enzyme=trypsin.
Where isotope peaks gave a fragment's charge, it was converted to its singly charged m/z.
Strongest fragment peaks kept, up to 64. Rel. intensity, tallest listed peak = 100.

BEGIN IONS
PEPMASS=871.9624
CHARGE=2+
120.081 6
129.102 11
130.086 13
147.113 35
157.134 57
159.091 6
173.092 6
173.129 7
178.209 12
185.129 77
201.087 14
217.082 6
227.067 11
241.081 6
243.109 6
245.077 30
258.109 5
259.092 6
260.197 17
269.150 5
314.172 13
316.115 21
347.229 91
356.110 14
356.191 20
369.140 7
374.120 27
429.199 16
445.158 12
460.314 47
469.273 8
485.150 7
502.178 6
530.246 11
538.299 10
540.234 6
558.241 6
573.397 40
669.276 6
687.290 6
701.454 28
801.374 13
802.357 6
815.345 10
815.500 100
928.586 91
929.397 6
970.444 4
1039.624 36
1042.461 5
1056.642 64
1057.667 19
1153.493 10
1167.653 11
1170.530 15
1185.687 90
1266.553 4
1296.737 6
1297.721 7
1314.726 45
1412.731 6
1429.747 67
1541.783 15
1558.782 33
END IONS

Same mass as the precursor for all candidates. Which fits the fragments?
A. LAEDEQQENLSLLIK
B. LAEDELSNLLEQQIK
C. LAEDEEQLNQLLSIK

C, peptide LAEDEEQLNQLLSIK.

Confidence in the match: 0.99
Labelled peaks:
129.102	y_1-H2O
130.086	y_1-NH3
147.113	y_1
157.134	a_2
173.092	int(AE-CO)
185.129	b_2
201.087	int(AE)
217.082	int(ED-CO)
227.067	int(ED-H2O)
241.081	int(EE-H2O)
243.109	int(NQ)
245.077	int(ED)
258.109	int(EQ)
259.092	int(EE)
260.197	y_2
314.172	b_3
316.115	int(AED)
347.229	y_3
356.110	int(EDE-H2O)
356.191	int(QLN)
374.120	int(EDE)
429.199	b_4
445.158	int(AEDE)
460.314	y_4
502.178	int(DEEQ)
530.246	a_5
540.234	b_5-H2O
558.241	b_5
573.397	y_5
669.276	b_6-H2O
687.290	b_6
701.454	y_6
815.345	b_7
815.500	y_7
928.586	y_8
1039.624	y_9-NH3
1042.461	b_9
1056.642	y_9
1153.493	b_10-NH3
1170.530	b_10
1185.687	y_10
1314.726	y_11
1412.731	y_12-NH3
1429.747	y_12
1541.783	y_13-NH3